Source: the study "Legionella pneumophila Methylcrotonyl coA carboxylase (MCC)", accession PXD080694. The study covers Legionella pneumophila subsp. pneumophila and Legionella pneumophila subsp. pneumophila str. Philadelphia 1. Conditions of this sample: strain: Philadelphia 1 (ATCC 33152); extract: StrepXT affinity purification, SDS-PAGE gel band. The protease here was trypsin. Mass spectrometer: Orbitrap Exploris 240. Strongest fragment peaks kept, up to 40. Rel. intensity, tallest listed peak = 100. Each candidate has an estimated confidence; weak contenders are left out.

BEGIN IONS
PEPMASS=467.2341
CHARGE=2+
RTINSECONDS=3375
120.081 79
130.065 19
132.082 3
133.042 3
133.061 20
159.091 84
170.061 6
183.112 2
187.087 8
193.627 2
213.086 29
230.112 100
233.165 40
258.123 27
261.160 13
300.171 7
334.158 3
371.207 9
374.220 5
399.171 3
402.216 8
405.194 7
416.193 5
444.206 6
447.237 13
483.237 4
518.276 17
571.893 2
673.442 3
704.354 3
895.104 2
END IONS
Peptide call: FLWAWPN [uncertain]; else FIWAWPN [uncertain]
Neutral mass: 932.454 Da
Peak assignments (top candidate): 120.081 = imm. F | 133.061 = y1 | 159.091 = imm. W | 213.086 = y2-NH3 | 230.112 = y2 | 233.165 = a2 | 258.123 = int WA | 261.160 = b2 | 300.171 = int LW | 371.207 = int LWA | 399.171 = y3-NH3 | 416.193 = y3 | 444.206 = int WAW | 447.237 = b3 | 518.276 = b4 | 704.354 = b5